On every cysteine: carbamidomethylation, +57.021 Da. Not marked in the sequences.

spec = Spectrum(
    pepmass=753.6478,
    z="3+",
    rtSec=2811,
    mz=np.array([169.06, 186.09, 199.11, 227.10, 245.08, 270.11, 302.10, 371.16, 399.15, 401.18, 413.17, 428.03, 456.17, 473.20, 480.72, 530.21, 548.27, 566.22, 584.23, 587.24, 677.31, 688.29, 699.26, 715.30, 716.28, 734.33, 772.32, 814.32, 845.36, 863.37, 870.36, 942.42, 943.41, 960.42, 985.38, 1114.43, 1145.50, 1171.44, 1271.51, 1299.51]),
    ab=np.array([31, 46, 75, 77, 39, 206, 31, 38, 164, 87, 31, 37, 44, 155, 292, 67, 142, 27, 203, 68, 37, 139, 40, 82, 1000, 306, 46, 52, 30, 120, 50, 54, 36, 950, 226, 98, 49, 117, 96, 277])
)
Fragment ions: {"716.28": "b6", "960.42": "y9", "734.33": "y7", "480.72": "y9 2+", "1299.51": "b12", "985.38": "b9", "270.11": "int(PGD)", "584.23": "int(PGDEGQ)", "399.15": "int(EPGD)", "548.27": "y5", "688.29": "a6", "863.37": "y8", "1171.44": "b11", "1114.43": "b10", "1271.51": "a12", "401.18": "b3", "227.10": "int(EP)", "199.11": "int(EP-CO)", "587.24": "b5", "530.21": "b4", "942.42": "y9-H2O", "870.36": "b8", "1145.50": "y11", "772.32": "y15 2+", "186.09": "int(GQ)", "456.17": "int(PGDEG)", "699.26": "b6-NH3", "245.08": "int(ED)", "677.31": "y6", "943.41": "y9-NH3", "413.17": "int(EGEP)", "302.10": "int(DEG)", "845.36": "y8-H2O"}
Candidate sequences:
- REDEGEPGDEGQPEGEGSQEK [high, 99%]
Modified residues: none; Intensity explained: 93%; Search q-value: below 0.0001; From protein: Transcription elongation factor A like 5 (TCEAL5, F6XD25); Order not shown by the fragments: R1-D3, P7-G8, G17-K21

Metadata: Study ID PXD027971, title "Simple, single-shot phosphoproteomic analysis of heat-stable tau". Species listed for the study: Macaca mulatta and Rattus norvegicus. Experimental condition: material: dorsolateral prefrontal cortex; time: 15.5 years of age; age group: young; extract: heat-stable fraction, TiO2 phosphopeptide enrichment. The sample was digested using trypsin. Which instrument? Q Exactive.